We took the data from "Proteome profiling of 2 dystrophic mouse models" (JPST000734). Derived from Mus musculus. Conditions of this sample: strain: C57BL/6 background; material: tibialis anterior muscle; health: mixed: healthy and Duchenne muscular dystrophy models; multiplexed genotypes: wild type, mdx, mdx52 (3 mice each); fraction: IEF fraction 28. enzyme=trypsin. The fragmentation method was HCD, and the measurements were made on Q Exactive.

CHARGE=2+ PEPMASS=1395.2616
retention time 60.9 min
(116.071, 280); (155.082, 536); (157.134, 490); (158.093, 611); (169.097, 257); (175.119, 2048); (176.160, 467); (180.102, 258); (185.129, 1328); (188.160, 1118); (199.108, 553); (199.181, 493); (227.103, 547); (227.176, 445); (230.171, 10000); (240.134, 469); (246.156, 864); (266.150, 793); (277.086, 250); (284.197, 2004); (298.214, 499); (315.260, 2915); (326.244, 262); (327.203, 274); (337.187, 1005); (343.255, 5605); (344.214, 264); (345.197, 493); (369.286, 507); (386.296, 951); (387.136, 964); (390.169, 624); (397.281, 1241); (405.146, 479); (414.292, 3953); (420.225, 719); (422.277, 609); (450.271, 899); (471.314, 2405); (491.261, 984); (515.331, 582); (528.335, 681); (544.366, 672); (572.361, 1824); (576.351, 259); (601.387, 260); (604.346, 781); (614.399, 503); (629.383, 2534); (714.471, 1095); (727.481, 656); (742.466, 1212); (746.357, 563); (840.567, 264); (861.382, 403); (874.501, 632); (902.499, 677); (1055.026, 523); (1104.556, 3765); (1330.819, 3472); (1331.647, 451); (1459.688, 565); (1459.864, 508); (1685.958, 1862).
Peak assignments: y1+ +R at 175.12 | y4+ +NLL at 515.33 | y5+ +V at 614.40 | y6+ +I at 727.48 | y7+ +I at 840.57 | y13+ at 1330.82 | y14+ +E at 1459.86 | y16+ +PE at 1685.96 | b1+ +[+229.1629]-L at 343.26 | b2+ +A at 414.29 | b3+ +G at 471.31 | b4+ +T at 572.36 | b5+ +G at 629.38 | b6+ +L at 742.47 | b7+ +C[+57.0215] at 902.50 | b9+ +SD at 1104.56 | b12+ +PEE at 1459.69 | y1-NH3+ at 158.09 | a1+ at 315.26 | a2+ at 386.30 | a4+ at 544.37 | a5+ at 601.39 | a6+ at 714.47 | a7+ at 874.50 | int PG at 155.08 | int AI-CO at 157.13 | int PA at 169.10 | int AI at 185.13 | int PE-CO at 199.11 | int II-CO at 199.18 | int PE at 227.10 | int II at 227.18 | int PAA at 240.13 | int PPA at 266.15 | int AII at 298.21 | int IIV at 326.24 | int IVN at 327.20 | int PPAA at 337.19 | int AIIV at 397.28 | int PGPPA at 420.23 | int PPAAI at 450.27 | int PGPPAA at 491.26 | whole tag at 230.17
Match: [+229.1629]-LAGTGLC[+57.0215]SDPEEPGPPAAIIVNLLR
Estimated probability: 99%
Molecular formula: C120[13C]4H206N31[15N]O38S
Monoisotopic mass: 2788.4996 Da
Precursor error: +3.2 ppm
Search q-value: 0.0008
Neutral mass: 2788.509 Da
Stretches of unproven order: S8-D9, P10-E11, P13-A18, N22-L24